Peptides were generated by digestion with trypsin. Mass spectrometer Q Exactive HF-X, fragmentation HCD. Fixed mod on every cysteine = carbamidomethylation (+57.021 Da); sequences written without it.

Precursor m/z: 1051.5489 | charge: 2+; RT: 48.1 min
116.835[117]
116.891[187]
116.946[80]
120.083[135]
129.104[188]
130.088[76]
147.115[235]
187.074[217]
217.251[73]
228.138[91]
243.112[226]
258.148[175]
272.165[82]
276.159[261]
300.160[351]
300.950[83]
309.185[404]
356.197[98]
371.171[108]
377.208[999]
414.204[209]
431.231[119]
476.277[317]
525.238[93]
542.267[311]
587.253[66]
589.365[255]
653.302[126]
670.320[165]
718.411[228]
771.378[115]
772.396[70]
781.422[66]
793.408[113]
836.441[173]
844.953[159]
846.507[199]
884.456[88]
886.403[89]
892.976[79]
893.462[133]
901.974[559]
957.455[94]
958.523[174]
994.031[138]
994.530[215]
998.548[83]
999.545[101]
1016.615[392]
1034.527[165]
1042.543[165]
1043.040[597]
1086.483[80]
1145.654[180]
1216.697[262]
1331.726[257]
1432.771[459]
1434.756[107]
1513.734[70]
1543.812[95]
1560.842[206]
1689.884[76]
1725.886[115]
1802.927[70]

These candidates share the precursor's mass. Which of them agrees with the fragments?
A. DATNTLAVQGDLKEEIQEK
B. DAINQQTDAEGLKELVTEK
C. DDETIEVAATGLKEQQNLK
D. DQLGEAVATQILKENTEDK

Which one? B, DAINQQTDAEGLKELVTEK. Matched b and y ions stand at 4 for A, 27 for B, 2 for C and 4 for D.

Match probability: 99%
Assignments:
y_1-18	129.104
y_1-17	130.088
y_1	147.115
b_2	187.074
internal-IN	228.138
internal-NQ	243.112
y_2-18	258.148
a_3	272.165
y_2	276.159
b_3	300.160
internal-INQ	356.197
internal-NQQ	371.171
y_3	377.208
b_4	414.204
y_4	476.277
b_5-17	525.238
b_5	542.267
y_5	589.365
b_6-17	653.302
b_6	670.320
y_6	718.411
b_7	771.378
y_15-17(2+)	836.441
y_15(2+)	844.953
y_7	846.507
b_8	886.403
y_16-18(2+)	892.976
y_16-17(2+)	893.462
y_16(2+)	901.974
y_17(2+)	958.523
y_18(2+)	994.031
y_18(2+) 13C	994.530
y_9	1016.615
parent-18(2+)	1042.543
parent-17(2+)	1043.040
b_10	1086.483
y_10	1145.654
y_11	1216.697
y_12	1331.726
y_13	1432.771
b_14	1513.734
y_14-17	1543.812
y_14	1560.842
b_16	1725.886
y_16	1802.927